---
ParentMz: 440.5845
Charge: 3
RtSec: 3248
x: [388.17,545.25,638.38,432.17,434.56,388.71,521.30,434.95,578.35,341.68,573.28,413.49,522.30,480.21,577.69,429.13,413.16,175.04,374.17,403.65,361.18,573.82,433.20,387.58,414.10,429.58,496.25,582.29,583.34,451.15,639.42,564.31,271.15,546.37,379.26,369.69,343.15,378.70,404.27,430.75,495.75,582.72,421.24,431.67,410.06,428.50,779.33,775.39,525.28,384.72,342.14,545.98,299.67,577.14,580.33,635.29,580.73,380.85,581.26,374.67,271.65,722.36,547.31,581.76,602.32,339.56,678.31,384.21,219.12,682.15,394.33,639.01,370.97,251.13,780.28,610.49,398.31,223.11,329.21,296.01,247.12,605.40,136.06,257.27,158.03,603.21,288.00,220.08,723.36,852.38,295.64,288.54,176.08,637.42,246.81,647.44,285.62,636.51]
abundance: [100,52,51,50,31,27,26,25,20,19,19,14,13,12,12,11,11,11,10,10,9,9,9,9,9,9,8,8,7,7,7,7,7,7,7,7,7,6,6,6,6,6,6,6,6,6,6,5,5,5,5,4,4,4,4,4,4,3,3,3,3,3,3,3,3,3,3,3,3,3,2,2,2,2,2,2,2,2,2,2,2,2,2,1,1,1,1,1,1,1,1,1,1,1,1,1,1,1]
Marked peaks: 175.04 is y1, 341.68 is y6++, 343.15 is y3-H2O, 361.18 is y3, 388.17 is b4++, 432.17 is y4, 433.20 is y4 isotope, 434.56 is precursor-H2O+++, 480.21 is b6++, 525.28 is b2, 545.25 is y5, 573.28 is b8++, 638.38 is b3, 775.39 is b4, 852.38 is y8
Hits:
  (+304.21)-YGLHIAADR | 0.99
PTMs: a TMTpro tag on the N-terminus
Share of listed intensity explained: 45%
Backbone bonds with an ion: 7 of 8
Species: Streptomyces formicae
Observed mass: 1318.732 Da

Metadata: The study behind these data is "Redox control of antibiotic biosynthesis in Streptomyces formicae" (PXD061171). Species sampled: Streptomyces formicae. Sample details: material: whole-cell biomass; medium: SFM agar; time: 5 days growth. The peptides result from digestion with trypsin. Instrument: Orbitrap Eclipse; fragmentation: CID. Low-resolution MS/MS; allow 0.5 m/z on fragment masses.